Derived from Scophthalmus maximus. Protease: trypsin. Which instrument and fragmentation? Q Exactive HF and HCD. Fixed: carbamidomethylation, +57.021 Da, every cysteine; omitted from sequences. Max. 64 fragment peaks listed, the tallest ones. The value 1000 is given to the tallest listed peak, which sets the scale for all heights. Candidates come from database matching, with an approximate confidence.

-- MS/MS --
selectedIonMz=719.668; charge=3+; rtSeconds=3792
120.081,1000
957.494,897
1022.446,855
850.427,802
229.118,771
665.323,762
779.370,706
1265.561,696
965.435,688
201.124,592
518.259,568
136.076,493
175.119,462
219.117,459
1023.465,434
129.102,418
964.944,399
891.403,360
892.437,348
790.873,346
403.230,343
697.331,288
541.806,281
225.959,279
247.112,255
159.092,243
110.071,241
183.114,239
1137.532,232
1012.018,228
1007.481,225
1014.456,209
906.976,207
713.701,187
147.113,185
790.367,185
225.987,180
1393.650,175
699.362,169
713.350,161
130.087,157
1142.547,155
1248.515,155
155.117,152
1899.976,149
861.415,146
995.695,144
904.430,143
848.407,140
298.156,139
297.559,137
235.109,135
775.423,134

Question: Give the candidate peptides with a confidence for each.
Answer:
1) IDFSDWKEEDLNFDLDR: 0.90

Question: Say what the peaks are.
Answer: y1 +R (175.119) | y3 +LD (403.230) | y4 +D (518.259) | y5 +F (665.323) | y6 +N (779.370) | y8 +DL (1007.481) | y10 +EE (1265.561) | y11 +K (1393.650) | y11^2 (697.331) | y12^2 +W (790.367) | y14^2 +SD (891.403) | y15^2 +F (964.944) | y16^2 +D (1022.446) | b2 +ID (229.118) | b7 (892.437) | b10-NH3 (1248.515) | a2 (201.124) | internal FS (235.109) | imm. F (120.081) | imm. W (159.092) | y12^2 M+1 (790.873)